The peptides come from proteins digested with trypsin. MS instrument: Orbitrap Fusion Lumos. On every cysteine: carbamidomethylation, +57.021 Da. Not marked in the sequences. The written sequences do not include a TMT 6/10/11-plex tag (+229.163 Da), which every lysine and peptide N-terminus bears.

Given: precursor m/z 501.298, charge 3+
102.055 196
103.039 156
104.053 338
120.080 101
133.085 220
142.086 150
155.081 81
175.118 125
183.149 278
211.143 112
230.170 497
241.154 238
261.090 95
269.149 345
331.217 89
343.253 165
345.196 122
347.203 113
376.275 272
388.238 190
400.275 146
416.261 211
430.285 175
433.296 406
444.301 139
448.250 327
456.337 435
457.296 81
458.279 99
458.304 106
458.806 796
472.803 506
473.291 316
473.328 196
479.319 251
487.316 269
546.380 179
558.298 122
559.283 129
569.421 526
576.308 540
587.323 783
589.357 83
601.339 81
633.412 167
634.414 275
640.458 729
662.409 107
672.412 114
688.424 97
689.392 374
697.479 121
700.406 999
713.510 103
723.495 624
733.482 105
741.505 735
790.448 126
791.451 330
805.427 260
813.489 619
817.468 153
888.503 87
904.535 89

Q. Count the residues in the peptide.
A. It contains 11 residues.

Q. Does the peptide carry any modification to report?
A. Nope.

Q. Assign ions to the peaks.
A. y1 +R (175.118) | y3 +AT (347.203) | y4 +T (448.250) | y5 +Q (576.308) | y6 +I (689.392) | b1 +D (345.196) | b2 +L (458.279) | b3 +E (587.323) | b4 +L (700.406) | b5 +L (813.489) | y5-H2O (558.298) | y5-NH3 (559.283) | a2 (430.285) | a4 (672.412) | imm(E) (102.055) | intact tag (230.170)

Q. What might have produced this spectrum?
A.
1. DLELLIQTATR (0.99)

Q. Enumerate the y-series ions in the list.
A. y1, y3, y4, y5 and y6.

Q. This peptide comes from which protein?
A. Nucleobindin-1 (NUCB1, A0ABI8A8E5), residues 157 to 167.

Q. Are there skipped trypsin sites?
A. Missed cleavages: none.